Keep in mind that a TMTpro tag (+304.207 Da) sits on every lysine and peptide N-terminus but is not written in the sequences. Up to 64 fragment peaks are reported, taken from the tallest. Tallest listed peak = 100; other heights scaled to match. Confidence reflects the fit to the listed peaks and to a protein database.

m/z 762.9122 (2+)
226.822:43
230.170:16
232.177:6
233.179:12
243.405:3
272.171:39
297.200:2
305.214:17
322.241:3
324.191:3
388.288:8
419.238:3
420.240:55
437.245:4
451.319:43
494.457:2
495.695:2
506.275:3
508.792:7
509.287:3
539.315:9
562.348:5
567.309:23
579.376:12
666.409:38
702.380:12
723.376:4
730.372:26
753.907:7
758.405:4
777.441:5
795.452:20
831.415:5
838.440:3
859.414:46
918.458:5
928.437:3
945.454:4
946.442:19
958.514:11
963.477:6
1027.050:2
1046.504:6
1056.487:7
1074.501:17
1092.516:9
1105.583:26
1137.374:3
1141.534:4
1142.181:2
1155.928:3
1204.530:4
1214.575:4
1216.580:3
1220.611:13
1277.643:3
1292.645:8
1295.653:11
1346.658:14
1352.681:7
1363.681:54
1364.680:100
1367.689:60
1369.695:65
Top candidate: DFYESQK, probability 99%
Mods: only the fixed ones | Theoretical neutral mass: 1523.8117 Da | Bonds covered: 6 of 6 | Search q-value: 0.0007 | Protein: Uncharacterized protein (Bd0641, Q6MQ44) | Protein positions: 336-342 | Species: Bdellovibrio bacteriovorus | Observed mass: 1523.810 Da | Residues the ladder does not order: none
Explained peaks:
- 305.21: whole tag
- 420.24: b(1)
- 451.32: y(1)
- 539.32: a(2)
- 562.35: y(2)-17
- 567.31: b(2)
- 579.38: y(2)
- 666.41: y(3)
- 702.38: a(3)
- 730.37: b(3)
- 753.91: prec-18^2+
- 777.44: y(4)-18
- 795.45: y(4)
- 831.42: a(4)
- 859.41: b(4)
- 928.44: b(5)-18
- 946.44: b(5)
- 958.51: y(5)
- 1046.50: a(6)
- 1056.49: b(6)-18
- 1074.50: b(6)
- 1105.58: y(6)

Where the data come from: Species sampled: Bdellovibrio bacteriovorus HD100. Protease: trypsin. The peptides were measured on Orbitrap Fusion Lumos.